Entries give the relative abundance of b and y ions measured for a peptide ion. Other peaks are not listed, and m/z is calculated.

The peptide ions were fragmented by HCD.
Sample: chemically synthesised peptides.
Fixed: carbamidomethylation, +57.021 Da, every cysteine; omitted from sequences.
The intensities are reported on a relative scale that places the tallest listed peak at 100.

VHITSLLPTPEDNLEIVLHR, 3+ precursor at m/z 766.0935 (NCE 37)
175.119 30 y1
237.135 100 b2
262.669 1 y4 2+
312.178 20 y2
319.211 1 y5 2+
350.219 47 b3
382.737 1 b7 2+
425.262 27 y3
431.263 1 b8 2+
440.274 1 y7 2+
451.266 11 b4
481.787 1 b9 2+
497.296 1 y8 2+
524.330 35 y4
538.298 17 b5
554.809 1 y9 2+
619.330 2 y10 2+
637.414 43 y5
651.382 43 b6
667.857 33 y11 2+
709.370 2 b13 2+
718.381 3 y12 2+
764.466 36 b7
766.457 58 y6
823.449 1 y14 2+
861.519 2 b8
879.541 17 y7
962.567 4 b9
993.584 22 y8
1108.611 24 y9
1188.662 1 b11
1237.654 13 y10
1334.706 38 y11
1417.732 1 b13
1435.754 4 y12
1532.807 17 y13
1645.891 1 y14

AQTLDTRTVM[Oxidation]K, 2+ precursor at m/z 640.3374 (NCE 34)
147.113 35 y1
200.103 100 b2
294.148 25 y2
301.151 38 b3
540.790 44 y9 2+
630.309 8 b6
751.413 50 y6
786.410 12 b7
866.440 52 y7
979.524 38 y8
986.527 18 b9
1080.572 83 y9

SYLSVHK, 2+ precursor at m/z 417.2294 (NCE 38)
147.113 26 y1
251.103 33 b2
284.172 100 y2
383.240 15 y3
470.272 54 y4
583.356 48 y5

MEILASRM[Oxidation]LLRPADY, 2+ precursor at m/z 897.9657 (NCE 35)
182.081 8 y1
261.090 100 b2
297.108 12 y2
368.145 3 y3
374.174 61 b3
465.198 39 y4
487.258 9 b4
558.296 5 b5
621.299 16 y5
665.870 22 b11 2+
711.382 2 y12 2+
734.383 13 y6
749.915 4 b13 2+
767.924 20 y13 2+
801.429 16 b7
807.429 85 b14 2+
847.467 16 y7
948.464 3 b8
994.503 4 y8
1174.632 3 b10

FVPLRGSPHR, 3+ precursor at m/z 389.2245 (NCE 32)
175.119 26 y1
205.119 1 y3 2+
247.144 4 b2
312.178 1 y2
355.196 2 y6 2+
409.231 3 y3
411.738 11 y7 2+
460.265 100 y8 2+
496.263 1 y4
553.284 6 y5

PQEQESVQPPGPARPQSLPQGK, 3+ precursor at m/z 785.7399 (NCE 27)
147.113 3 y1
204.134 12 y2
226.119 48 b2
332.193 3 y3
355.161 27 b3
429.246 37 y4
483.220 14 b4
612.262 12 b5
666.873 8 y13 2+
699.294 6 b6
715.399 100 y14 2+
779.428 11 y15 2+
798.363 5 b7
828.963 5 y16 2+
872.479 13 y17 2+
907.445 3 b17 2+
926.421 16 b8
937.000 9 y18 2+
963.987 5 b18 2+
1001.029 8 y19 2+
1023.474 3 b9
1065.551 17 y20 2+
1129.580 5 y21 2+
1332.738 4 y13
1429.791 9 y14

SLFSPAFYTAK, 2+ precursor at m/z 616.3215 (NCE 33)
147.113 10 y1
201.123 99 b2
218.150 10 y2
319.198 30 y3
348.192 25 b3
350.687 1 y6 2+
399.213 88 y7 2+
435.224 7 b4
442.729 6 y8 2+
482.261 34 y4
629.329 28 y5
700.366 19 y6
797.419 100 y7
884.451 56 y8
1031.520 50 y9

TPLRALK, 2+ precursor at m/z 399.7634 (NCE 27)
147.113 24 y1
199.108 5 b2
260.197 2 y2
270.169 2 b5 2+
300.713 2 y5 2+
326.711 2 b6 2+
331.234 2 y3
349.240 100 y6 2+
468.293 2 b4
487.335 5 y4
539.330 6 b5
600.419 24 y5
652.414 27 b6
697.472 20 y6

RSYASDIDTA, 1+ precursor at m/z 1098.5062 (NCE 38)
191.103 2 y2
244.140 9 b2
407.204 5 b3
478.241 6 b4
565.273 14 b5
680.300 100 b6
793.384 9 b7
908.411 51 b8
1009.458 3 b9

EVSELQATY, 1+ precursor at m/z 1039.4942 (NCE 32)
182.081 18 y1
229.118 57 b2
283.129 47 y2
316.150 38 b3
354.166 12 y3
445.193 100 b4
482.225 27 y4
558.277 31 b5
595.309 8 y5
686.336 11 b6
757.373 13 b7

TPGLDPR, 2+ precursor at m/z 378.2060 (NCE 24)
175.119 14 y1
199.108 6 b2
272.172 100 y2
327.682 19 y6 2+
369.213 3 b4
484.240 36 b5
557.304 12 y5
581.293 4 b6
654.357 5 y6

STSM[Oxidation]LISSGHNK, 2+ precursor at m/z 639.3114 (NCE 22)
147.113 8 y1
189.087 12 b2
261.156 21 y2
423.154 16 b4
455.236 12 y4
501.755 18 y9 2+
536.238 25 b5
542.268 21 y5
545.271 95 y10 2+
595.795 8 y11 2+
629.300 100 y6
649.323 30 b6
742.384 61 y7
823.387 5 b8
855.468 31 y8
1002.504 6 y9
1017.467 12 b10
1089.536 14 y10
1131.510 10 b11